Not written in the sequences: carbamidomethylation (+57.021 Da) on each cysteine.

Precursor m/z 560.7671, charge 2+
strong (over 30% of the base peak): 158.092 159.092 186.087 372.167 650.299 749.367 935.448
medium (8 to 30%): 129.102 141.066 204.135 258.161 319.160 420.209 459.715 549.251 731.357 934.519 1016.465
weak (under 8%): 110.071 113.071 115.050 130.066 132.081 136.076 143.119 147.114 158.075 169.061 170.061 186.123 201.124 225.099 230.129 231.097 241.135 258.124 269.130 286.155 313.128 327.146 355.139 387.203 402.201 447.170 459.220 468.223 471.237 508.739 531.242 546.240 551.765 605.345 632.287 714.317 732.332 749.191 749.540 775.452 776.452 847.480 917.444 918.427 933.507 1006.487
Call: NAWVTETDGK
Confidence: 99%
PTMs: none | Monoisotopic mass: 1119.5197 Da | Error: -0.0 ppm | Matched intensity: 84% | Bond coverage: 9 of 9 | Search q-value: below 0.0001 | Measured neutral mass: 1119.520 Da | Residues the ladder does not order: none
Fragment annotation: y7 749.367; y6 650.299; imm W 159.092; y8 935.448; a2 158.092; b3 372.167; b2 186.087; y4 420.209; y2 204.135; int. WV-28 258.161; y5 549.251; y3 319.160; y8-17^2+ 459.715; y1-18 129.102; y7-18 731.357; b3-17 355.139; int. AW 258.124; precursor-18^2+ 551.765; y6-18 632.287; int. WV 286.155; y8-17 918.427; b2-17 169.061; b4 471.237; y8-18 917.444; y9 1006.487; y1 147.114; y8^2+ 468.223; int. AW-28 230.129; y5-18 531.242; int. TE 231.097; int. TETD 447.170; y2-18 186.123; int. VT 201.124; y8-18^2+ 459.220; y4-18 402.201; int. WVT 387.203

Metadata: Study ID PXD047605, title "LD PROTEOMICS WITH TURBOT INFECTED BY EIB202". The sample was prepared from Scophthalmus maximus. Sample details: material: liver lipid droplets; time: 48 hours post-injection; treatment: PBS injection (control). Digestion: trypsin. The spectra come from Q Exactive HF, and fragmentation was by HCD.